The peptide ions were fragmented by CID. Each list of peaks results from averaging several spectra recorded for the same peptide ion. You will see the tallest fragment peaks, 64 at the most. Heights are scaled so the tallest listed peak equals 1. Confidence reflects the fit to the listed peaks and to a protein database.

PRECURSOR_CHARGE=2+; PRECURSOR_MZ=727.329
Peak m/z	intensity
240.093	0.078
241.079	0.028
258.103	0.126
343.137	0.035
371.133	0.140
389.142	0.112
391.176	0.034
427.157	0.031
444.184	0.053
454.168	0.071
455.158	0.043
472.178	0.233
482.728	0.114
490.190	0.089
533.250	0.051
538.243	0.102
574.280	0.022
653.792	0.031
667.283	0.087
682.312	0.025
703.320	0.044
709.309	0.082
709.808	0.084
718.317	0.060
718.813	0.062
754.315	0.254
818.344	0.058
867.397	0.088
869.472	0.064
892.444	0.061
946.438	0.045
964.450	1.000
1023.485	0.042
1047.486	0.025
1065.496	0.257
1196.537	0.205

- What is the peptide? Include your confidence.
  EQMTPLSEFEDK (prob. 99%)

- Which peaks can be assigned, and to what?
  964.45 [y8]; 1065.50 [y9]; 754.32 [y6]; 472.18 [b4-H2O]; 1196.54 [y10]; 371.13 [b3-H2O]; 258.10 [b2]; 482.73 [y8^2+]; 389.14 [b3]; 538.24 [y4]; 490.19 [b4]; 867.40 [y7]; 667.28 [y5]; 240.09 [b2-H2O]; 718.81 [p-NH3^2+]; 718.32 [p-H2O^2+]; 533.25 [y9^2+]; 946.44 [y8-H2O]; 703.32 [PLSEFE internal]; 391.18 [y3]; 653.79 [y11-H2O^2+]; 241.08 [b2-NH3]; 682.31 [b6-H2O]; 1047.49 [y9-H2O]; 574.28 [PLSEF internal]

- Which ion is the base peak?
  Assignment for m/z 964.450: y8, i.e. the last 8 residues (PLSEFEDK), charge 1+.